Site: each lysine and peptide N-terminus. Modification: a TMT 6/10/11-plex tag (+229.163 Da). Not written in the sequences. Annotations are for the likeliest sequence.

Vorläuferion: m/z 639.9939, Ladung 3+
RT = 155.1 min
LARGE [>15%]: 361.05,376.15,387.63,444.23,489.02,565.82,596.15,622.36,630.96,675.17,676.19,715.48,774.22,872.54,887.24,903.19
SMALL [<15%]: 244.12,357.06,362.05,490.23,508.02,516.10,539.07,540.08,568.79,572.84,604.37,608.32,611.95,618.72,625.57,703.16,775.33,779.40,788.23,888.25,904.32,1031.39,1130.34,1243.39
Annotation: 361.05 is y2 +WR; 489.02 is y3 +Q; 675.17 is y4 +W; 788.23 is y5 +L; 903.19 is y6 +D; 1031.39 is y7 +Q; 516.10 is y7^2; 572.84 is y8^2 +I; 608.32 is y9^2 +A; 703.16 is b4; 774.22 is b5 +A; 387.63 is b5^2; 887.24 is b6 +I; 444.23 is b6^2; 508.02 is b7^2 +Q; 1130.34 is b8 +D; 565.82 is b8^2; 1243.39 is b9 +L; 622.36 is b9^2; 715.48 is b10^2 +W; 779.40 is b11^2 +Q; 872.54 is b12^2 +W; 362.05 is y2 13C; 676.19 is y4 13C; 775.33 is b5 13C; 888.25 is b6 13C; 904.32 is y6 13C
Peptide call: TDQEAIQDLWQWR (almost certain)
Mods: only the fixed ones; Calculated monoisotopic mass: 1916.9584 Da; Precursor mass error: +0.8 ppm; Share of listed intensity explained: 80%; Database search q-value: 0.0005; Protein match: Nucleophosmin (NPM1, P06748); Protein positions: 279-291; Measured neutral mass: 1916.960 Da; Residues the ladder does not order: T1-E4

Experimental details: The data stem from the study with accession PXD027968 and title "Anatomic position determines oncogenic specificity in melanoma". Sample organism: Homo sapiens. Recorded for this sample: strain: WM3918; material: melanoma cells; genotype: CRKL overexpression; extract: anti-V5 immunoprecipitation; multiplexed groups: V5-tagged CRKL bait (6 replicates) and untagged CRKL control (5 replicates). Digest: trypsin. Spectra were acquired by CID fragmentation; the instrument was Orbitrap Fusion Lumos. Fragment masses are of low resolution, good to about 0.5 m/z.